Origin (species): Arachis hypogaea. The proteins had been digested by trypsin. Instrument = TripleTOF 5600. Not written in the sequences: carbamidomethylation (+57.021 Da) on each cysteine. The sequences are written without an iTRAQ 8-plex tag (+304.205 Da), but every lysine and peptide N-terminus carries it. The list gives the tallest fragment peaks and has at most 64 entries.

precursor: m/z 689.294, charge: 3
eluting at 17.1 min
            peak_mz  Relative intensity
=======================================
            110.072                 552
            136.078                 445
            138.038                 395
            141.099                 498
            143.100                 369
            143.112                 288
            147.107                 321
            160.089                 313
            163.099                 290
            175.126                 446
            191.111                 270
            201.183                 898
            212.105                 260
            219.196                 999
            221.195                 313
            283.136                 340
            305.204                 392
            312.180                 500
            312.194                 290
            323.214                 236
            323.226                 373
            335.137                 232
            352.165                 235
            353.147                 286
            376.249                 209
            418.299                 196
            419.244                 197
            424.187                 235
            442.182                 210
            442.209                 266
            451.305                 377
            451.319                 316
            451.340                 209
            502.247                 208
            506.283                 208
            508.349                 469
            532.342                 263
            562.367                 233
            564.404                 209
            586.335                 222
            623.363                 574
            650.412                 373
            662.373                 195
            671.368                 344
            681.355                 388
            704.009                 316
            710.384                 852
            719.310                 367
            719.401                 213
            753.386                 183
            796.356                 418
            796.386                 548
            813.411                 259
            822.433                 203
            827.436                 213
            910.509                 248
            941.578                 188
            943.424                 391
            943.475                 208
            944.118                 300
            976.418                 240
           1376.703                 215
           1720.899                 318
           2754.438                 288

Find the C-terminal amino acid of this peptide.
Arginine (R)

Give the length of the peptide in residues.
Length: 13 residues.

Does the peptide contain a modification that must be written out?
Yes, it is modified: oxidation on M6.

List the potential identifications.
FNDDFM[Oxidation]EQYEDHR
Confidence: very high
Not ruled out: nothing close

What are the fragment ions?
312.180 y2 +HR; 719.310 y5 +YED; 424.187 y6++ +Q; 976.418 y7 +E; 681.355 b3 +FND; 796.386 b4 +D; 110.072 H immonium; 136.078 Y immonium